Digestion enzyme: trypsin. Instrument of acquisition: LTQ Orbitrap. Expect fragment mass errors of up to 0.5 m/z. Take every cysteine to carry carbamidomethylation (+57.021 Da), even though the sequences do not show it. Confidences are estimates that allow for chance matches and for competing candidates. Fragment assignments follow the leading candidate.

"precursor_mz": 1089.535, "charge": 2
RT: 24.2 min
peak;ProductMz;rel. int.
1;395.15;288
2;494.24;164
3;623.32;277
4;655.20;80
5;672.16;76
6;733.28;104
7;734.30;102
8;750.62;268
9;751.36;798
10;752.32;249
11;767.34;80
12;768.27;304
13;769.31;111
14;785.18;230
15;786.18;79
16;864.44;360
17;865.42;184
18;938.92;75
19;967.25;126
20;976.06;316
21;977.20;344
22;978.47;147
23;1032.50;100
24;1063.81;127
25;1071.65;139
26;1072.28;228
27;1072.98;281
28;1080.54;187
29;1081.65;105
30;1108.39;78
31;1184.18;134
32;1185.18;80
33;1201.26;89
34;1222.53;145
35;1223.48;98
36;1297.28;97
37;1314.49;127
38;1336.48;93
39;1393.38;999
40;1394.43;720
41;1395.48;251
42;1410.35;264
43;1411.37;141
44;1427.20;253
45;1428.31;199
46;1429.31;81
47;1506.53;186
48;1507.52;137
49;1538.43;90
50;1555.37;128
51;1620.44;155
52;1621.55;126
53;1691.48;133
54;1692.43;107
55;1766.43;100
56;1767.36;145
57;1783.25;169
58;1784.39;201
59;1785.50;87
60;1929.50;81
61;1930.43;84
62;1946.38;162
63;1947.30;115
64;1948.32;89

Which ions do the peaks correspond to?
395.15: y3; 494.24: y4; 623.32: y5; 655.20: b7-NH3; 672.16: b7; 733.28: y6-H2O; 751.36: y6; 752.32: y6 13C; 767.34: b8-H2O; 768.27: b8-NH3; 769.31: b8-NH3 13C; 785.18: b8; 786.18: b8 13C; 864.44: y7; 865.42: y7 13C; 976.06: y18++; 977.20: y8; 1032.50: y19++; 1080.54: precursor-H2O++; 1108.39: y9; 1201.26: b12; 1222.53: y10; 1223.48: y10 13C; 1314.49: b13; 1336.48: y11; 1393.38: y12; 1394.43: y12 13C; 1506.53: y13; 1507.52: y13 13C

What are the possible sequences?
NLGSDANIGNNMLIQEVYGR
Assignment confidence: 0.99

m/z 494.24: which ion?
The ion observed at m/z 494.24 is y4. It represents the last 4 residues (VYGR), charge 1+.

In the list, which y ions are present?
y3, y4, y5, y6, y7, y8, y9, y10, y11, y12, y13, y18 and y19.

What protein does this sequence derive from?
Porin (C0Q88_11160, A0A2N4TS47, Ralstonia pickettii), residues 125 to 144; it is shared, with other genes numbering 2.